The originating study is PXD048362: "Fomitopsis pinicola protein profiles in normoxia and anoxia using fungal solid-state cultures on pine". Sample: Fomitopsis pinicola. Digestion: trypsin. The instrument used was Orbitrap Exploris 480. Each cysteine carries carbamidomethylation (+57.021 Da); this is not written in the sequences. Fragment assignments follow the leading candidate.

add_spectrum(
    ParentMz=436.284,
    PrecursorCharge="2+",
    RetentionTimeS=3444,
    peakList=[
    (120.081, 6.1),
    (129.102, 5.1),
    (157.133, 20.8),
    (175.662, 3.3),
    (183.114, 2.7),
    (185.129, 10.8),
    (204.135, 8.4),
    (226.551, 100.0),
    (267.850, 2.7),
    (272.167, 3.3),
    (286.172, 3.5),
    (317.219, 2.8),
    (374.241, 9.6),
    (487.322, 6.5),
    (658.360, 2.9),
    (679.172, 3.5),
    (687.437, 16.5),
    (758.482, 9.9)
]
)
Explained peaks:
y1-H2O	129.102
a2	157.133
b2	185.129
y2	204.135
y3	317.219
y4	374.241
y5	487.322
y7	687.437
y8	758.482
Hits:
1) LASLLGIGK, probability 99%
Molecular formula: C40H74N10O11
Bonds covered: 6 of 8
Residues whose order the peaks leave open: S3-L4, G8-K9